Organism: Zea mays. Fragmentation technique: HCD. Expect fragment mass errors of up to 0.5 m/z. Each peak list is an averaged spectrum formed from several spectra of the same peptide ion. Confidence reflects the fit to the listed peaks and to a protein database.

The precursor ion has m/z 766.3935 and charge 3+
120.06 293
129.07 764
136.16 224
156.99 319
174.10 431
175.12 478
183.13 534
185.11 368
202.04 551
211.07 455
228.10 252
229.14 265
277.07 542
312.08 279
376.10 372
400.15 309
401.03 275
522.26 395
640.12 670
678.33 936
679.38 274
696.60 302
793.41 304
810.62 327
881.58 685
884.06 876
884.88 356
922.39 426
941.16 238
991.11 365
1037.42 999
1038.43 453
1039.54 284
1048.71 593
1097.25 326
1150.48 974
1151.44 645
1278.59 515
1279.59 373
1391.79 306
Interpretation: NSDTLFEVIKIDEDGVYALR
Match confidence: 0.99
PTMs: none
Elemental formula: C102H161N25O35
Theoretical neutral mass: 2296.1587 Da
Share of listed intensity explained: 66%
Cleavages seen: 12 of 19
Ion assignments: y1 at 175.12, y4 at 522.26, y6 at 678.33, y7 at 793.41, y8 at 922.39, y9 at 1037.42, y10 at 1150.48, y11 at 1278.59, y11^2 at 640.12, y12 at 1391.79, y12^2 at 696.60, y15^2 at 884.06, y17^2 at 991.11, y18^2 at 1048.71, b2 at 202.04, y1-H2O at 156.99, a2 at 174.10, y14^2 or b14^2 at 810.62, F immonium at 120.06, Y immonium at 136.16, y6 13C at 679.38, y9 13C at 1038.43, y10 13C at 1151.44, y11 13C at 1279.59